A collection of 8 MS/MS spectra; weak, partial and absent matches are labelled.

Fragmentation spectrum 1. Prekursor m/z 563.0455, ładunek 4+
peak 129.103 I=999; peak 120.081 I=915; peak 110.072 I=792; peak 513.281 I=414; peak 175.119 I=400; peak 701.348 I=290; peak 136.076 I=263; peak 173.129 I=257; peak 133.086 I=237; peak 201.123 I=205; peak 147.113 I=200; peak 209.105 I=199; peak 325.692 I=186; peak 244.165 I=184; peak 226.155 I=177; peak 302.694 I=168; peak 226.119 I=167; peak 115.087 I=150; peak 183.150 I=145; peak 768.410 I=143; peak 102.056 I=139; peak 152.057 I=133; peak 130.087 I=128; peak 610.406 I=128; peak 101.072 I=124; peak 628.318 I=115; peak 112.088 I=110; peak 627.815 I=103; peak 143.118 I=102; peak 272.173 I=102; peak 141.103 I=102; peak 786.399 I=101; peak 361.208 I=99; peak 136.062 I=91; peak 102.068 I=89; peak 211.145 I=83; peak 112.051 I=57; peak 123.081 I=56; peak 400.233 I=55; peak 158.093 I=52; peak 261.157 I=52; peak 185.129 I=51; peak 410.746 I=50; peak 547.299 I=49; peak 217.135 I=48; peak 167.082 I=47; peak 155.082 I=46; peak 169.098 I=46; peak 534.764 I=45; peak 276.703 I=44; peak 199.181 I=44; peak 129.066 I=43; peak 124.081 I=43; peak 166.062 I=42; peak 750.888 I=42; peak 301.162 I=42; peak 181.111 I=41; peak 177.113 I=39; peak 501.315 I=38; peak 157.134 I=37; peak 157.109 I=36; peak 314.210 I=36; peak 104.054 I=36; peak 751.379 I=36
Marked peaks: 175.119 (y1); 768.410 (y6); 513.281 (y8(2+)); 627.815 (y10(2+)); 701.348 (y11(2+)); 750.888 (y12(2+)); 786.399 (y13(2+)); 157.109 (y1-18); 158.093 (y1-17); 751.379 (y6-17); 112.088 (Imm-R-17); 120.081 (Imm-F); 136.076 (Imm-Y); 628.318 (y10(2+) 13C)
Best candidate: KRS[Phospho]LIAVFNDTRPYGYLR
Estimated probability: 0.90
Not ruled out: -
Modified residues: phosphorylation on S3 | Organism: Neurospora crassa | Neutral mass: 2248.153 Da

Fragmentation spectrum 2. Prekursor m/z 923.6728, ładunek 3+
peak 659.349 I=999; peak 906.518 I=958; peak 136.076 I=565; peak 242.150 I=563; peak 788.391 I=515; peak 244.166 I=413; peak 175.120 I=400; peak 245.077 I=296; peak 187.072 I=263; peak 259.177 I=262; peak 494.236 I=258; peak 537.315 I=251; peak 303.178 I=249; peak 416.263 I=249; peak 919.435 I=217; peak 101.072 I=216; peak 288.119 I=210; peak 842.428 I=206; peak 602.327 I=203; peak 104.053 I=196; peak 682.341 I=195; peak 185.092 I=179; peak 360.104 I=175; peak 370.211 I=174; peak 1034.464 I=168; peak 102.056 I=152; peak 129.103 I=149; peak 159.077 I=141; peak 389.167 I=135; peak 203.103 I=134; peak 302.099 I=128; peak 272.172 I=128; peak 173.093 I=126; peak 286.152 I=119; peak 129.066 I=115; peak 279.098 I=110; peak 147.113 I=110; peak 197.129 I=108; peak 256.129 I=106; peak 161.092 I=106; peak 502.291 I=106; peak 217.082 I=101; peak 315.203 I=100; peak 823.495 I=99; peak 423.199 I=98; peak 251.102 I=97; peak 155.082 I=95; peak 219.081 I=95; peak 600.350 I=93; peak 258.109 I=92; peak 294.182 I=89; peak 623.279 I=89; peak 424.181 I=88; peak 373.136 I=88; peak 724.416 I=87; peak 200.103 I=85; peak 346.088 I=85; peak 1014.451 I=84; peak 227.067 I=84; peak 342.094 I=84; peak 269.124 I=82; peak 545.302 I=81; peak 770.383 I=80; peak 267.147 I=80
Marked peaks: 175.120 (y1); 303.178 (y2); 416.263 (y3); 545.302 (y4); 602.327 (y5); 659.349 (y6); 788.391 (y7); 919.435 (y8); 1034.464 (y9); 129.066 (b2); 200.103 (b3); 286.152 (y2-17); 770.383 (y7-18); 269.124 (b4-98); 101.072 (a2); 342.094 (internal DED-18); 346.088 (internal DDD); 360.104 (internal DED); 373.136 (internal EGGE); 102.056 (Imm-E); 104.053 (Imm-M); 136.076 (Imm-Y)
Best candidate: GAAS[Phospho]SGVEDEDDDYDEDMEGGELQR
Estimated probability: 0.35
Not ruled out: GAASS[Phospho]GVEDEDDDYDEDMEGGELQR (0.35); GAASSGVEDEDDDY[Phospho]DEDMEGGELQR (0.30)
The peaks do not settle the modification site.
Organism: Neurospora crassa | Neutral mass: 2767.997 Da

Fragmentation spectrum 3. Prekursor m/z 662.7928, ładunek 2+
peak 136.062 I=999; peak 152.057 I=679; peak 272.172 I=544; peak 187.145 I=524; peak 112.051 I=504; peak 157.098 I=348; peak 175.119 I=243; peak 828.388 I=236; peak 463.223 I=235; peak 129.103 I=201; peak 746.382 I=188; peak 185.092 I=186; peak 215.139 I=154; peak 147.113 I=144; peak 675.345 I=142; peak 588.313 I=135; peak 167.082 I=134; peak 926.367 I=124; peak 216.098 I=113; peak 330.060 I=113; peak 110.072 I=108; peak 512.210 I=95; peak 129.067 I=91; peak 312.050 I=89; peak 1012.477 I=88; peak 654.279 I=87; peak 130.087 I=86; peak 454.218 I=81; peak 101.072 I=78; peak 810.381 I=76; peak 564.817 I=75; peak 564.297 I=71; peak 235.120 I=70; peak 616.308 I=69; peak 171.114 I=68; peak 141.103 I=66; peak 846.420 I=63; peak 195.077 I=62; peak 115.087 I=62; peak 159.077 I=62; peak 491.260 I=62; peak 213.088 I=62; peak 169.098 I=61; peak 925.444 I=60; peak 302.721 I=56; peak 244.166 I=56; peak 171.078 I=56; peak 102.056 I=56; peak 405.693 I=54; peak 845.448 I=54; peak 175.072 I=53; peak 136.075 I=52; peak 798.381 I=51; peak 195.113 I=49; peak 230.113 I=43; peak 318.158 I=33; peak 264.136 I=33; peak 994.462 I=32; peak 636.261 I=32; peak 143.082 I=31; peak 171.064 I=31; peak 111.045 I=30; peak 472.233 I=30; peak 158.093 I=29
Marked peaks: 175.119 (y1); 272.172 (y2); 926.367 (y8); 512.210 (y9(2+)); 215.139 (b2); 158.093 (y1-17); 616.308 (y6-98); 828.388 (y8-98); 925.444 (y9-98); 463.223 (y9-98(2+)); 1012.477 (y10-98); 187.145 (a2); 654.279 (p-17(2+))
Best candidate: TISPPDSTSS[Phospho]PR
Estimated probability: 0.70
Not ruled out: TISPPDS[Phospho]TSSPR (0.15); TISPPDSTS[Phospho]SPR (0.05); TISPPDST[Phospho]SSPR (0.05)
The peaks do not settle the modification site.
Organism: Neurospora crassa | Neutral mass: 1323.571 Da

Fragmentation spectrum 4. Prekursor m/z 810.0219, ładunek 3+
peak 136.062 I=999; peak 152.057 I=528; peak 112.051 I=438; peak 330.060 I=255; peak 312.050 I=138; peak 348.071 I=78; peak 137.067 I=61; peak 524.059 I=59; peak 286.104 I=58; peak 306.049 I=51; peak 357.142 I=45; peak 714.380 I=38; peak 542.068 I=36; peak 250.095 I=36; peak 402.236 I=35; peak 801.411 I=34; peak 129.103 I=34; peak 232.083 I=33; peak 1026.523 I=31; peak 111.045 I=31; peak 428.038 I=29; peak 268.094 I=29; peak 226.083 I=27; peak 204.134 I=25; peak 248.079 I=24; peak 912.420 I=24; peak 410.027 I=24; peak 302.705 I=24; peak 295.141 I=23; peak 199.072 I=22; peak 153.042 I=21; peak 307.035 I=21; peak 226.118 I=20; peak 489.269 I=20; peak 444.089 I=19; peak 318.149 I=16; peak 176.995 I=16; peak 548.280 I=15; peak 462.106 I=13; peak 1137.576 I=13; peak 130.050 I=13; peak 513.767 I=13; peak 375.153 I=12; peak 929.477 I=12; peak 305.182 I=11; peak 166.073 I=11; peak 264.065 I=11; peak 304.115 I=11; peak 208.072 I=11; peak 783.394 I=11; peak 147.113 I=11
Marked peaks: 147.113 (y1); 204.134 (y2); 305.182 (y3); 402.236 (y4); 489.269 (y5); 714.380 (y7); 801.411 (y8); 929.477 (y9); 1026.523 (y10); 513.767 (y10(2+)); 130.050 (b1); 304.115 (b3); 375.153 (b4); 129.103 (y1-18); 783.394 (y8-18); 548.280 (y11-98(2+)); 199.072 (b2-18); 286.104 (b3-18); 357.142 (b4-18); 912.420 (b9-98); 1137.576 (b11-98)
Best candidate: [Acetyl]-SSSAQSPRS[Phospho]PKS[Phospho]PQSPQSPTGK
Estimated probability: 0.45
Not ruled out: [Acetyl]-SSSAQS[Phospho]PRSPKS[Phospho]PQSPQSPTGK (0.40)
The peaks do not settle the modification site.
Organism: Neurospora crassa | Neutral mass: 2427.044 Da

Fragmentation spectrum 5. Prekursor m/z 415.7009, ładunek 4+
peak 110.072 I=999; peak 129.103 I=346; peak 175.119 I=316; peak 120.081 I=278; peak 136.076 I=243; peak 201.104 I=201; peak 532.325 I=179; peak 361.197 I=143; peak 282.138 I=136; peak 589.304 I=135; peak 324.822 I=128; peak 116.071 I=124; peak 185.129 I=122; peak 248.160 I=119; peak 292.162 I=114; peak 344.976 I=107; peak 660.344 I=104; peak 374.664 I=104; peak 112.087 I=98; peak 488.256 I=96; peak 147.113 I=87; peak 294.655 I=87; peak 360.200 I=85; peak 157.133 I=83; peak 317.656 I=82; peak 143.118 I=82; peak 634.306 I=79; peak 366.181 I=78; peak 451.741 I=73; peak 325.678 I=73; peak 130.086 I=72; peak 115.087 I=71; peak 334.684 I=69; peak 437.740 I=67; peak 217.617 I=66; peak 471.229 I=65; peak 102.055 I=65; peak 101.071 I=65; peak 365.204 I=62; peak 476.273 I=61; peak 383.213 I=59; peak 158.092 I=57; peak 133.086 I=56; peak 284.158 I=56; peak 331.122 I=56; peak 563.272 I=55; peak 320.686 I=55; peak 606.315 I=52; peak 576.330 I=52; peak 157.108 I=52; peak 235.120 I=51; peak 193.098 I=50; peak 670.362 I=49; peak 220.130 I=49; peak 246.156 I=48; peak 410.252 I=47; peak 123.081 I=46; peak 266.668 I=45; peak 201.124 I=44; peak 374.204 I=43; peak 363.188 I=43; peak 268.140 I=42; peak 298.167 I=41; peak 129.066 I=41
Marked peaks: 175.119 (y1); 246.156 (y2); 360.200 (y3); 488.256 (y4); 589.304 (y5); 660.344 (y6); 157.108 (b2(2+)); 158.092 (y1-17); 471.229 (y4-17); 220.130 (b4-98(2+)); 284.158 (b5-98(2+)); 334.684 (b6-98(2+)); 374.664 (b6-18(2+)); 383.213 (b7-98(2+)); 451.741 (b8-98(2+)); 101.071 (Imm-Q); 110.072 (Imm-H); 112.087 (Imm-R-17)
Best candidate: RRGS[Phospho]QTPHATQNAR
Estimated probability: 0.85
Not ruled out: RRGSQT[Phospho]PHATQNAR (0.15)
The peaks do not settle the modification site.
Modified residues: phosphorylation on S4 | Organism: Neurospora crassa | Neutral mass: 1658.774 Da

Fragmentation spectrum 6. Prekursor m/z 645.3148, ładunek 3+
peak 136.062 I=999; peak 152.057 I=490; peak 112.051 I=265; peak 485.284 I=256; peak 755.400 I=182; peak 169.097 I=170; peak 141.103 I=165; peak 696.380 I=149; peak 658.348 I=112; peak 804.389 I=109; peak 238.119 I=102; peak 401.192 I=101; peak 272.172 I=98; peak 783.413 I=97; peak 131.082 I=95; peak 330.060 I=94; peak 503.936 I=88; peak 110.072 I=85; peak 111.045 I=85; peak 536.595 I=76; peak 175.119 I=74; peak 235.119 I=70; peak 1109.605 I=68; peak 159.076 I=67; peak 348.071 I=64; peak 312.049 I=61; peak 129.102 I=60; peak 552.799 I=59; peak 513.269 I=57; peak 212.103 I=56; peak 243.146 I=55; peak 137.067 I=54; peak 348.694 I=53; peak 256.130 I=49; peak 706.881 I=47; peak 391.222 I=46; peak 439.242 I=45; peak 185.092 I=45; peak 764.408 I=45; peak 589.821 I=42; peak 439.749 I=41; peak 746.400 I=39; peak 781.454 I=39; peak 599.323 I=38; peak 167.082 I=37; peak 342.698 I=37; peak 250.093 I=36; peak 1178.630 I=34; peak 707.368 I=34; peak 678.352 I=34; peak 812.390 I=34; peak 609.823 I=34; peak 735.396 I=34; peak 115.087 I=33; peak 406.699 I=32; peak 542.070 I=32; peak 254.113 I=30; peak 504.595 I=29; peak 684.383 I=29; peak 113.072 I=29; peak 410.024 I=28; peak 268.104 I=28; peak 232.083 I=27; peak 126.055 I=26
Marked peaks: 175.119 (y1); 485.284 (y5); 243.146 (y5(2+)); 599.323 (y6); 696.380 (y7); 348.694 (y7(2+)); 783.413 (y8); 1109.605 (y11); 804.389 (y15(2+)); 159.076 (b2); 256.130 (b3); 1178.630 (y12-98); 589.821 (y12-98(2+)); 658.348 (y13-98(2+)); 706.881 (y14-98(2+)); 755.400 (y15-98(2+)); 238.119 (b3-18); 131.082 (a2); 110.072 (Imm-H)
Best candidate: ASPAPPHS[Phospho]PTKSPNPAAAR
Estimated probability: 0.98
Not ruled out: -
Modified residues: phosphorylation on S8 | Organism: Neurospora crassa | Neutral mass: 1932.923 Da

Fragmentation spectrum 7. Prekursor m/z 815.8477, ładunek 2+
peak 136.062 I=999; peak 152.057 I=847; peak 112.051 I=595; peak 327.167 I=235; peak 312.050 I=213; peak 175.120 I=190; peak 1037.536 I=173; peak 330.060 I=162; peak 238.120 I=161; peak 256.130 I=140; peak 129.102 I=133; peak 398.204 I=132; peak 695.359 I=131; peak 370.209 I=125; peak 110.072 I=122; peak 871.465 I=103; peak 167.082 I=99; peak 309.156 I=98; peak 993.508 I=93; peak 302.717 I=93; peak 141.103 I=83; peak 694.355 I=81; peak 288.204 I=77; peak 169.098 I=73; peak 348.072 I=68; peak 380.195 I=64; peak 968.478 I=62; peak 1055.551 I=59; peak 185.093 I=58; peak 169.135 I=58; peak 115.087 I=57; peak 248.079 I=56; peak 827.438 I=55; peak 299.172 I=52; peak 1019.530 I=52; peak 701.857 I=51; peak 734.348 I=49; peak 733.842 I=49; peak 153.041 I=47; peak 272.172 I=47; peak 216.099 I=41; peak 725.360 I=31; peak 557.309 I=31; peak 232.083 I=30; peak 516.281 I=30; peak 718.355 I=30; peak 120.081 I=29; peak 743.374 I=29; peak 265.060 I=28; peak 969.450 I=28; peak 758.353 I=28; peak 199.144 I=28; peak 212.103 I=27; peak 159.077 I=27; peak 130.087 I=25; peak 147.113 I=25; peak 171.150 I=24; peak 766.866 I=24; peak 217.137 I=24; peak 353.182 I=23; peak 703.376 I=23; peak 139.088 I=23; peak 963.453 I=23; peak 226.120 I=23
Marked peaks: 175.120 (y1); 288.204 (y2); 969.450 (y9); 169.098 (b2); 256.130 (b3); 327.167 (b4); 398.204 (b5); 703.376 (y7-98); 871.465 (y9-98); 238.120 (b3-18); 309.156 (b4-18); 380.195 (b5-18); 141.103 (a2); 299.172 (a4); 370.209 (a5); 766.866 (p-98(2+))
Best candidate: APSAAPS[Phospho]PAASS[Phospho]TSLR
Estimated probability: 0.35
Not ruled out: APSAAPS[Phospho]PAASSTS[Phospho]LR (0.25); APSAAPS[Phospho]PAAS[Phospho]STSLR (0.25); APSAAPS[Phospho]PAASST[Phospho]SLR (0.10)
The peaks do not settle the modification site.
Organism: Neurospora crassa | Neutral mass: 1629.681 Da

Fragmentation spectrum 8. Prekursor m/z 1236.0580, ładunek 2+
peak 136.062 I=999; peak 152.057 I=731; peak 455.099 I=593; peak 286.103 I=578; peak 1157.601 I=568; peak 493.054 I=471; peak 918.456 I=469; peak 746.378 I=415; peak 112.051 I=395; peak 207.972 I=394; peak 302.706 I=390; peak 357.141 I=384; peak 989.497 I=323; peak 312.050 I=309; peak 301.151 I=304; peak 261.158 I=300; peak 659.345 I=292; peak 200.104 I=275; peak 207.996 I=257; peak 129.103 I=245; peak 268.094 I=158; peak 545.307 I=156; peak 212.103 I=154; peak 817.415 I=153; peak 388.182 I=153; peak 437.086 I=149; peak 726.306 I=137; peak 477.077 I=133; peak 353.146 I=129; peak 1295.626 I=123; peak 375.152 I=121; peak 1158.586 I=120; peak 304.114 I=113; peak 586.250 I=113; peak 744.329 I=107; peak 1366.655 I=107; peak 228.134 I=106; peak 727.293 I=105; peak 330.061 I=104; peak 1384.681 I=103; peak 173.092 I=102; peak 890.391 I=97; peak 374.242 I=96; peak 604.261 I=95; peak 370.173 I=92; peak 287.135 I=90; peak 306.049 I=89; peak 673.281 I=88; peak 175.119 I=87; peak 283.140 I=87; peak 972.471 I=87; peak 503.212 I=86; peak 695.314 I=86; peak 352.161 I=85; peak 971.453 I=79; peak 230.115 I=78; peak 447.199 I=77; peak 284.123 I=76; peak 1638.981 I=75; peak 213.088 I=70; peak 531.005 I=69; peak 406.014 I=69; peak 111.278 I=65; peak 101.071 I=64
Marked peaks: 261.158 (y2); 374.242 (y3); 545.307 (y5); 659.345 (y6); 746.378 (y7); 817.415 (y8); 918.456 (y9); 989.497 (y10); 1157.601 (y12); 304.114 (b3); 375.152 (b4); 503.212 (b5); 604.261 (b6); 890.391 (b9); 129.103 (y1-18); 972.471 (y10-17); 1384.681 (y15-98); 286.103 (b3-18); 357.141 (b4-18); 586.250 (b6-18); 673.281 (b7-18); 744.329 (b8-18); 971.453 (b10-18); 283.140 (internal TAQ-18); 287.135 (internal SAQ); 301.151 (internal TAQ); 388.182 (internal STAQ); 101.071 (Imm-Q)
Best candidate: DSTAQTSAQVASS[Phospho]PAATASNGNLNK
Estimated probability: 0.70
Not ruled out: DSTAQTSAQVAS[Phospho]SPAATASNGNLNK (0.30)
The peaks do not settle the modification site.
Organism: Neurospora crassa | Neutral mass: 2470.101 Da

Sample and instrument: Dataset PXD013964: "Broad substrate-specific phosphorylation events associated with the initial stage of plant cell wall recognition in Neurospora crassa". Organism(s): Neurospora crassa. Digest: trypsin. Instrument of acquisition: Q Exactive.